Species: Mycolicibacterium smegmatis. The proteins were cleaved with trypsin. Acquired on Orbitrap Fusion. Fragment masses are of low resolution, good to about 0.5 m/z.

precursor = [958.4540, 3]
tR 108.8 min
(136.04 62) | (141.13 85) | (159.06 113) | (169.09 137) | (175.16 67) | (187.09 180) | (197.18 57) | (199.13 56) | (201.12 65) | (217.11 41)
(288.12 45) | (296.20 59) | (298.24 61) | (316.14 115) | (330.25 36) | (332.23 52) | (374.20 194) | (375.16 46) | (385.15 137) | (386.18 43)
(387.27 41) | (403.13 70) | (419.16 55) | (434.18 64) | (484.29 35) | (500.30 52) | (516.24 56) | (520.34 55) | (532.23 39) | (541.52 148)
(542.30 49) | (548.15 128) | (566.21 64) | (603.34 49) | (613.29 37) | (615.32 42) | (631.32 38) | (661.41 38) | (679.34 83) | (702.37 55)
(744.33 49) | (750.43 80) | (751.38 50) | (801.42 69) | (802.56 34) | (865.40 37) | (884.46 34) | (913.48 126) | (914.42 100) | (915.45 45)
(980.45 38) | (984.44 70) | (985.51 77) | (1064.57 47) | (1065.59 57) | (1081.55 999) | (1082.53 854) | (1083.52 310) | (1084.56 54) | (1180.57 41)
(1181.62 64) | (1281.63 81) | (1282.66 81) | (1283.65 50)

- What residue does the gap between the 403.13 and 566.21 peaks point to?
  Difference 163.08, in line with tyrosine (Y) (residue mass 163.06).

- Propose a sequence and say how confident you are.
  DAESYLGEDITDAVITVPAYFNDAQR
Confidence: confident

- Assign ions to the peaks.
  136.04,Imm-Y
159.06,a2
169.09,b2-H2O
175.16,y1
187.09,b2
288.12,a3
316.14,b3
374.20,y3
385.15,b4-H2O
386.18,b4-H2O isotope
403.13,b4
541.52,y9++
548.15,b5-H2O
566.21,b5
603.34,y5
679.34,b6
750.43,y6
751.38,y6 isotope
865.40,b8
913.48,y7
980.45,b9
984.44,y8
1064.57,y9-NH3
1081.55,y9
1082.53,y9 isotope
1180.57,y10
1281.63,y11
1282.66,y11 isotope

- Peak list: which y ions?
  y1, y3, y5, y6, y7, y8, y9, y10 and y11.

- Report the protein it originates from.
  Chaperone protein DnaK (dnaK, A0QQC8), residues 102 to 127.

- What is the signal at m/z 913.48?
  The ion at m/z 913.48 is y7, corresponding to the last 7 residues (YFNDAQR), charge 1+.